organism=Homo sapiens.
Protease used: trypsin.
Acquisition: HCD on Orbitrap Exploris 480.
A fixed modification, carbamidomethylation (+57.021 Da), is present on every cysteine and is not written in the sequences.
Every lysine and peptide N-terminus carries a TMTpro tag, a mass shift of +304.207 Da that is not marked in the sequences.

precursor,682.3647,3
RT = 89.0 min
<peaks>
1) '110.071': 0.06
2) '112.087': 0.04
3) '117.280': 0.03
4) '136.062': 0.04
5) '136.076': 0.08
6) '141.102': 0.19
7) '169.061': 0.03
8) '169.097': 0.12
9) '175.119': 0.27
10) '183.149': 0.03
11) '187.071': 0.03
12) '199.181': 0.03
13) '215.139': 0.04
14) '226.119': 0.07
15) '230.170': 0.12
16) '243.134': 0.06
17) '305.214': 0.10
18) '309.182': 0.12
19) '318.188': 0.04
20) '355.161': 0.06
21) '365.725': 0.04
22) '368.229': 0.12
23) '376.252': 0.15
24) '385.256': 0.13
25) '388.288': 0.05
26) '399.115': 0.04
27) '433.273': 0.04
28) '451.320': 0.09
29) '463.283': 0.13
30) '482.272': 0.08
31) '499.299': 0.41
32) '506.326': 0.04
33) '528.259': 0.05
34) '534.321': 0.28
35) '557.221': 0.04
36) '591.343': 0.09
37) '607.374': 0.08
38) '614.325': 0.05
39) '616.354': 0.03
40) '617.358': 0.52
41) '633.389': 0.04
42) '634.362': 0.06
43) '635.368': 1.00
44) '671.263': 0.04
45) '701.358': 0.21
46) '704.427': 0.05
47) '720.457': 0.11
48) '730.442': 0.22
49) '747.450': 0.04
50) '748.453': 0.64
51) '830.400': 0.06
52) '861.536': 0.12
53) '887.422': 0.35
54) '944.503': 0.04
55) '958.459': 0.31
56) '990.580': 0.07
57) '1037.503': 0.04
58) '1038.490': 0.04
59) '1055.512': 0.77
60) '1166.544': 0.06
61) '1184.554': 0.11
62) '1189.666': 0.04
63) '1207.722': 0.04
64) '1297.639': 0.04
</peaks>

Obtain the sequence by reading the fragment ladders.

The 3+ precursor at m/z 682.3647 corresponds to a neutral mass of 2044.072 Da.

Take water plus a proton (19.018) as the start and read the y series from the C-terminus:
y1 175.119: +156.101 = R
y3 385.256: +210.137 = possibly L/I + P
y4 499.299: +114.043 = N
y5 614.325: +115.026 = D
y6 701.358: +87.033 = S
y7 830.400: +129.042 = E
y8 887.422: +57.022 = G
y9 958.459: +71.037 = A
y10 1055.512: +97.053 = P
y11 1184.554: +129.042 = E
y12 1297.639: +113.085 = L/I
Going from the last y ion to the whole peptide (MH+): 747.44 = a stretch of undetermined residues

Beginning at a proton (1.007), read the b ions from the N-terminus:
b1 376.252: +375.245 = A with the terminal +304.21
b2 463.283: +87.031 = S
b3 534.321: +71.038 = A
b4 635.368: +101.047 = T
b5 748.453: +113.085 = L/I
b6 861.536: +113.083 = L/I
b7 990.580: +129.044 = E

These singly charged ions give only part of the sequence: ASATLLEPAGESDN[210.137]R. Each L may be isoleucine.

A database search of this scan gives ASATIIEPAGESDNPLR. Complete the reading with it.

PL weighs 210.137, for the gap of 210.137.
Peptide mass: 2044.076 Da (calculated).

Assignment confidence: high, 99%
Fragment annotation: 635.368 = b_4, 1055.512 = y_10, 748.453 = b_5, 617.358 = b_4-18, 499.299 = y_4, 887.422 = y_8, 958.459 = y_9, 534.321 = b_3, 175.119 = y_1, 730.442 = b_5-18, 701.358 = y_6, 141.102 = int. PA-28, 376.252 = b_1, 385.256 = y_3, 463.283 = b_2, 861.536 = b_6, 368.229 = y_3-17, 169.097 = int. PA, 1184.554 = y_11, 720.457 = a_5, 305.214 = cleaved tag, 607.374 = a_4, 482.272 = y_4-17, 226.119 = int. PAG, 990.580 = b_7, 355.161 = int. EPAG, 243.134 = int. IE, 830.400 = y_7, 1166.544 = y_11-18, 528.259 = y_10^2+, 614.325 = y_5, 1038.490 = y_10-17, 112.087 = immonium R-17, 1037.503 = y_10-18, 506.326 = a_3, 1297.639 = y_12, 215.139 = int. TI, 557.221 = int. PAGESD, 187.071 = int. GE, 169.061 = int. GE-18